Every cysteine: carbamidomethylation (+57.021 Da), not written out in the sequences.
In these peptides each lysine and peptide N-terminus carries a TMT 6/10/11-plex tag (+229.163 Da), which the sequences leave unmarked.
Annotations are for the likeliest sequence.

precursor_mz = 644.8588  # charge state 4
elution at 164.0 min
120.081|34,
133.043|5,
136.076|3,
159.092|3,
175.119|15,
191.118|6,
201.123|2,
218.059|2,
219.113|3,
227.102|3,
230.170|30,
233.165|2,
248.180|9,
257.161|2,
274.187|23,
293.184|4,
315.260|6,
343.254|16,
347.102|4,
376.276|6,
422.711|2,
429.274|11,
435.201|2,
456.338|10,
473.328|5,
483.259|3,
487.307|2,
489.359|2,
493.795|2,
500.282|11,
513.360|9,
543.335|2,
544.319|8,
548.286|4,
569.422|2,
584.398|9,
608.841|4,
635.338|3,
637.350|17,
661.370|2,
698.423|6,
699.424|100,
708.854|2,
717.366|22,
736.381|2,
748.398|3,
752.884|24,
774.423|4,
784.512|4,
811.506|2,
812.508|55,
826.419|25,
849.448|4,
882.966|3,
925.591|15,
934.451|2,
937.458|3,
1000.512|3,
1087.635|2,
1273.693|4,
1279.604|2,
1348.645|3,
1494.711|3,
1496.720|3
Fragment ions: 175.12 [y1]; 274.19 [y2]; 500.28 [y4]; 429.27 [y5^2]; 493.80 [y6^2]; 1087.64 [y7]; 544.32 [y7^2]; 608.84 [y8^2]; 1273.69 [y9]; 637.35 [y9^2]; 717.37 [y10^2]; 752.88 [y11^2]; 826.42 [y12^2]; 882.97 [y13^2]; 343.25 [b1]; 456.34 [b2]; 513.36 [b3]; 584.40 [b4]; 699.42 [b5]; 812.51 [b6]; 925.59 [b7]; 257.16 [y2-NH3]; 483.26 [y4-NH3]; 708.85 [y10-NH3^2]; 315.26 [a1]; 784.51 [a6]; 191.12 [int. FA-CO]; 218.06 [int. CG]; 219.11 [int. FA]; 227.10 [int. PE]; 347.10 [int. CGE]; 487.31 [int. EK]; 120.08 [Imm-F]; 133.04 [Imm-C(cam)]; 230.17 [cleaved tag]
Rank 1: ILGADLIFACGETEKPEVR
Certainty: secure, 99%
Modifications: only the fixed ones | Elemental formula: C109[13C]8H192N26[15N]2O34S | Intensity explained: 83% | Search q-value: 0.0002 | Protein match: Microtubule-actin cross-linking factor 1, isoforms 6/7 (MACF1, O94854) | Residues: 2193-2211 | Species: Homo sapiens | Measured neutral mass: 2575.406 Da | Residues whose order the peaks leave open: P16-E17

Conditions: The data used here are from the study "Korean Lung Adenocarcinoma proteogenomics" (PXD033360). Organism(s): Homo sapiens. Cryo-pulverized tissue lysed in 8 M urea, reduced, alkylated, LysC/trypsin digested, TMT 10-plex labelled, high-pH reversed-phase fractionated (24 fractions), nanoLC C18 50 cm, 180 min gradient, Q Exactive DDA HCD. Recorded for this sample: material: lung tissue; clinical group: never-smoker lung adenocarcinoma without EGFR or ALK alteration; extract: tryptic peptides, high-pH reversed-phase fraction, global proteome; fraction: 10. Digestion enzyme: trypsin. Instrument = Q Exactive; fragmentation = HCD.